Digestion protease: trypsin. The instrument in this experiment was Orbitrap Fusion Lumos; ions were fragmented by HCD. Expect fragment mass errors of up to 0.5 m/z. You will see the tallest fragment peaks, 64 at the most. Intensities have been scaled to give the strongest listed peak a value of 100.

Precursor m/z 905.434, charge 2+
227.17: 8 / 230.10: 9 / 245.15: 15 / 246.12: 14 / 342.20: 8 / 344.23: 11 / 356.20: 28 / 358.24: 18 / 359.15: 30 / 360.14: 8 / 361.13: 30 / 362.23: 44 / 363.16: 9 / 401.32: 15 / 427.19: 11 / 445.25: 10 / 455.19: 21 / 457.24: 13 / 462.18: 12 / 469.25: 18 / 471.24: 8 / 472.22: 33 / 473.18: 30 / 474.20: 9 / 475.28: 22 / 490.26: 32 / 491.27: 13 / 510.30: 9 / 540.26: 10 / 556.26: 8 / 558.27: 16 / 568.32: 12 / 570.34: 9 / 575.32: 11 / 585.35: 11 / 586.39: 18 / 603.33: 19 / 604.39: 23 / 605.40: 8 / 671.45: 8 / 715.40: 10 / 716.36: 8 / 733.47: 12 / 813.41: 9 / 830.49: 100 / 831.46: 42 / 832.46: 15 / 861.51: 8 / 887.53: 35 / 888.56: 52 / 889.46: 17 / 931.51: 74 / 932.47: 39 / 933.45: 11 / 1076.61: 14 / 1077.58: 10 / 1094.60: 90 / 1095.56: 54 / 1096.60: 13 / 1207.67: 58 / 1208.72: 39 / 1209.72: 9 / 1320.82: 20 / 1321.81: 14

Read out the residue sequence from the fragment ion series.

In neutral form, the 2+ precursor at m/z 905.434 has a mass of 1808.853 Da.

For the y series, read from the C-terminus and start from water plus a proton (19.018):
y(n) 362.23: +343.21 = residues not identified by this step
y(n) 475.28: +113.05 = L/I
y(n) 604.39: +129.11 = E
y(n) 733.47: +129.08 = E
y(n) 830.49: +97.02 = P
y(n) 931.51: +101.02 = T
y(n) 1094.60: +163.09 = Y
y(n) 1207.67: +113.07 = L/I
y(n) 1320.82: +113.15 = L/I
MH+ minus the last y ion: 489.04 = residues not identified by this step

Series: b; read from: N-terminus; start: a proton (1.007):
b2 246.12: +245.11 = a gap that could be M + N
b3 361.13: +115.01 = D
b4 490.26: +129.13 = E
b5 603.33: +113.07 = L/I

Putting the steps together: <gap 245.11>DELLYTPEEL<gap 343.21>. This is not a full sequence. L = Leu or Ile.

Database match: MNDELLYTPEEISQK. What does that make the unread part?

- MN: calculated 245.083, observed 245.11
- SQK: calculated 343.186, observed 343.21
The whole peptide comes to 1808.850 Da, against 1808.853 measured.

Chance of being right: 0.99
Fragment annotation: 246.12 is b2; 344.23 is b3-NH3 or y3-H2O; 361.13 is b3; 362.23 is y3; 363.16 is y3 isotope; 457.24 is y4-H2O or y8-H2O++; 462.18 is a4; 472.22 is b4-H2O; 475.28 is y4; 490.26 is b4; 491.27 is b4 isotope; 575.32 is a5; 585.35 is b5-H2O; 586.39 is y5-H2O or b5-NH3; 603.33 is b5; 604.39 is y5; 605.40 is y5 isotope; 715.40 is y6-H2O; 733.47 is y6; 813.41 is y7-NH3; 830.49 is y7; 831.46 is y7 isotope; 861.51 is b7-H2O; 931.51 is y8; 932.47 is y8 isotope; 1076.61 is y9-H2O; 1094.60 is y9; 1095.56 is y9 isotope; 1207.67 is y10; 1208.72 is y10 isotope; 1320.82 is y11; 1321.81 is y11 isotope